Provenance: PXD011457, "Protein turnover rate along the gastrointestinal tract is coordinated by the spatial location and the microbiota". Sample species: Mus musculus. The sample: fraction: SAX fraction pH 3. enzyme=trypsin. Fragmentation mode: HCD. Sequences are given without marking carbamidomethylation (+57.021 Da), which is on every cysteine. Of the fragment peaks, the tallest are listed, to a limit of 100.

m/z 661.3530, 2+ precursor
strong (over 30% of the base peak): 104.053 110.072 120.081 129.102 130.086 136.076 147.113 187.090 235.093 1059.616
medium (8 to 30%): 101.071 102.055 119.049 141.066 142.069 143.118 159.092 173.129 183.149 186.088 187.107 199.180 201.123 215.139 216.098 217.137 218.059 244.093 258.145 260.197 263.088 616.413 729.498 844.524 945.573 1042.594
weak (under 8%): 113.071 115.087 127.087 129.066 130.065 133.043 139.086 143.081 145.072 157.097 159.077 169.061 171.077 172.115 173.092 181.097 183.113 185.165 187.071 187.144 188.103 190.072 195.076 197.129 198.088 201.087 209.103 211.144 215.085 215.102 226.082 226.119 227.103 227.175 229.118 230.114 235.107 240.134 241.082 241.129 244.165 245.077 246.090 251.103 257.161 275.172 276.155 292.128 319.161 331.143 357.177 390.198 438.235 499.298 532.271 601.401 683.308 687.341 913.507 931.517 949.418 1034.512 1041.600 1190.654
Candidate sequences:
1. MMNTDLSRILK [very high]
PTMs: none
Formula: C55H100N16O17S2
Monoisotopic mass: 1320.6894 Da
Mass error: +1.6 ppm
Explained intensity: 34%
Bonds covered: 9 of 10
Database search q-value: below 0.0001
Organism: Mus musculus
Neutral mass: 1320.691 Da
Residues whose order the peaks leave open: S7-R8
Labelled peaks:
immonium M	104.053
y1-H2O	129.102
y1-NH3	130.086
y1	147.113
a2	235.093
b2-H2O	245.077
y2	260.197
b2	263.088
y5	616.413
y6	729.498
y7	844.524
y8	945.573
b8	949.418
y9-H2O	1041.600
y9-NH3	1042.594
y9	1059.616
y10	1190.654